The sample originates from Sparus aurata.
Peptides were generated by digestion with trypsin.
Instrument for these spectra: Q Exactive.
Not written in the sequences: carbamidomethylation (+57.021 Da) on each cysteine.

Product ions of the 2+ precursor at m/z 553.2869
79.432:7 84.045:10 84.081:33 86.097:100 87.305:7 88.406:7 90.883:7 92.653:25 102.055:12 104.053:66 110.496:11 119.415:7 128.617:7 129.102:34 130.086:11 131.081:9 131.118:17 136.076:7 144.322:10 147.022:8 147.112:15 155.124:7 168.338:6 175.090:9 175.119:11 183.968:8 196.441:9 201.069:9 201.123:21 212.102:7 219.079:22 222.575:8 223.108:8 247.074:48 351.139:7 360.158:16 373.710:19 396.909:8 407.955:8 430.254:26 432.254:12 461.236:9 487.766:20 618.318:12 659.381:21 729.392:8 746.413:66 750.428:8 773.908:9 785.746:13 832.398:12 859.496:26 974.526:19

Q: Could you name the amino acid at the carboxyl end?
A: K, lysine.

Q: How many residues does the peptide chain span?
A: The peptide has 9 residues.

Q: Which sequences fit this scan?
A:
* MDLSQVREK (prob. 0.99)

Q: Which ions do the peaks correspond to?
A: 84.045 immonium E-H2O; 84.081 immonium K-NH3; 86.097 immonium L/I; 102.055 immonium E; 104.053 immonium M; 129.102 y1-H2O; 130.086 y1-NH3; 147.112 y1; 201.123 internal LS; 219.079 a2; 247.074 b2; 360.158 b3; 373.710 y6^2+; 430.254 y7^2+; 432.254 y3; 487.766 y8^2+; 659.381 y5; 729.392 y6-NH3; 746.413 y6; 859.496 y7; 974.526 y8

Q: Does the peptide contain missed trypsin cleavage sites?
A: Yes: after R7 (1 in all).

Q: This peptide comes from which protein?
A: Periplakin (PPL, A0A671V0I1), residues 1342 to 1350.

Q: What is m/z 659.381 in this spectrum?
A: Assignment for m/z 659.381: y5, i.e. the last 5 residues (QVREK), charge 1+.